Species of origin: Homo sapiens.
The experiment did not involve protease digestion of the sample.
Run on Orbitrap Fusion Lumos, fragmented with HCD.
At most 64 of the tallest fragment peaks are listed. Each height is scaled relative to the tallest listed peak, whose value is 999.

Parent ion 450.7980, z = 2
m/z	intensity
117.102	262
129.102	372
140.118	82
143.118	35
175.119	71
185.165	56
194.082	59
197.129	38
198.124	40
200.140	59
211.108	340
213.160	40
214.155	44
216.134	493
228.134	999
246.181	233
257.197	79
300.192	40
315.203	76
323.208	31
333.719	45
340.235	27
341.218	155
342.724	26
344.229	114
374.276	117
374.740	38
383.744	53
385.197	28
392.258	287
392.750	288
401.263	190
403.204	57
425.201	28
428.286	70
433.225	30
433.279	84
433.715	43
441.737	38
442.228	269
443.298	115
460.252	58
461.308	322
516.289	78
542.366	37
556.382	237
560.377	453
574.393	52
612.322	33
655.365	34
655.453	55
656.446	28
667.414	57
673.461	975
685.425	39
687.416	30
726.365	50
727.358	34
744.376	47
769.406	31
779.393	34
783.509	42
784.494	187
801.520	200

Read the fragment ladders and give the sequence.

Taking the precursor at m/z 450.7980 with its charge of 2+, we get a neutral mass of 899.581 Da.

y series, C-terminal residue first, counted from water plus a proton (19.018):
y2 246.181: +227.163 = perhaps K + V (order unknown)
y3 374.276: +128.095 = K
y4 461.308: +87.032 = S
y5 560.377: +99.069 = V
y6 673.461: +113.084 = L/I
y7 801.520: +128.059 = Q
Final y -> MH+: 99.07 = V

b series read N-terminus first; origin at a proton (1.007):
b2 228.134: +227.127 = perhaps A + R, or L/I + N, or Q + V (order unknown)
b3 341.218: +113.084 = L/I
b(n) 783.509: +442.291 = an unread stretch
Final b -> MH+ less water: 99.07 = V

b 783.509 plus y 246.181 differs from the neutral mass plus two protons by 128.09 = K

The match is VQIVSKKV (calculated mass 899.580 Da). The mass differences alone cannot distinguish L from I.

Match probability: 0.99
Ion assignments: 185.165 [int IV-28] | 198.124 [int SK-18] | 200.140 [a2] | 211.108 [b2-17] | 213.160 [int IV] | 216.134 [int SK] | 228.134 [b2] | 246.181 [y2] | 257.197 [int KK] | 300.192 [int IVS] | 315.203 [int VSK] | 323.208 [b3-18] | 341.218 [b3] | 344.229 [int SKK] | 374.276 [y3] | 383.744 [b7-17^2+] | 392.258 [b7^2+] | 392.750 [y7-17^2+] | 401.263 [y7^2+] | 428.286 [int IVSK] | 443.298 [y4-18] | 461.308 [y4] | 542.366 [y5-18] | 560.377 [y5] | 655.453 [y6-18] | 673.461 [y6] | 783.509 [b7] | 784.494 [y7-17] | 801.520 [y7]